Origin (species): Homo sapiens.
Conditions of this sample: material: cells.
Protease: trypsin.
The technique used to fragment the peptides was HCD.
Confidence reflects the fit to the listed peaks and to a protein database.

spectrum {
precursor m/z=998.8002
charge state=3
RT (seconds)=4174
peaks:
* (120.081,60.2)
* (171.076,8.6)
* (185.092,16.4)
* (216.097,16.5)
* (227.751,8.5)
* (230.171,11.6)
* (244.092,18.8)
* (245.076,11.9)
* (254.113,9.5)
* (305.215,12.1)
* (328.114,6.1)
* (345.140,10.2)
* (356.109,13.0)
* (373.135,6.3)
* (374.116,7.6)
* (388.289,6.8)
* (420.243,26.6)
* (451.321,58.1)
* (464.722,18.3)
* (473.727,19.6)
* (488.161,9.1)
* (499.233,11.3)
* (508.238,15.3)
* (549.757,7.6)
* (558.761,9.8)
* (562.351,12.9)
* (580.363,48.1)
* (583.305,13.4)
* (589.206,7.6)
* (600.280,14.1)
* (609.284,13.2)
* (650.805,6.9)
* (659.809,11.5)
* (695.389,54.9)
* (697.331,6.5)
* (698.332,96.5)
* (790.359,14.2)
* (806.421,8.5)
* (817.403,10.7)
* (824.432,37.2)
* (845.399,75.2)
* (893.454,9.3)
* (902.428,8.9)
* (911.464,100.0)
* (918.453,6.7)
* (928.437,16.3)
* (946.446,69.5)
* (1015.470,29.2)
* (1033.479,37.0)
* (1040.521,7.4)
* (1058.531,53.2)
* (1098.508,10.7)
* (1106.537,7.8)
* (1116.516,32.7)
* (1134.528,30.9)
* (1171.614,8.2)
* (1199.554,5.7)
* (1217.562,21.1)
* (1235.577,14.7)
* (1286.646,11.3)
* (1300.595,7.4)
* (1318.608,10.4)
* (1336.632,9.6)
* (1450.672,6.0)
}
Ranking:
- (+304.21)-DYDFTSTTTNEEDLFSEDEK(+304.21): almost certain, 99%
Modifications: a TMTpro tag on the N-terminus and a TMTpro tag on K20; Theoretical neutral mass: 2993.3799 Da; Precursor error: -0.4 ppm; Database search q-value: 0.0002; Protein: Cysteine protease ATG4C (ATG4C, Q96DT6); Location: 425-444
Ions assigned: 451.321 is y1 +K(+304.21), 580.363 is y2 +E, 695.389 is y3 +D, 824.432 is y4 +E, 911.464 is y5 +S, 1058.531 is y6 +F, 1171.614 is y7 +L, 1286.646 is y8 +D, 420.243 is b1 +(+304.21)-D, 583.305 is b2 +Y, 698.332 is b3 +D, 845.399 is b4 +F, 946.446 is b5 +T, 1033.479 is b6 +S, 1134.528 is b7 +T, 1235.577 is b8 +T, 1336.632 is b9 +T, 1450.672 is b10 +N, 562.351 is y2-H2O, 806.421 is y4-H2O, 893.454 is y5-H2O, 1040.521 is y6-H2O, 928.437 is b5-H2O, 1015.470 is b6-H2O, 1116.516 is b7-H2O, 1217.562 is b8-H2O, 1318.608 is b9-H2O, 817.403 is a4, 918.453 is a5, 1106.537 is a7, 216.097 is int. TN, 244.092 is int. NE, 245.076 is int. ED, 345.140 is int. TNE, 373.135 is int. NEE, 488.161 is int. NEED, 120.081 is Imm-F, 305.215 is tag ion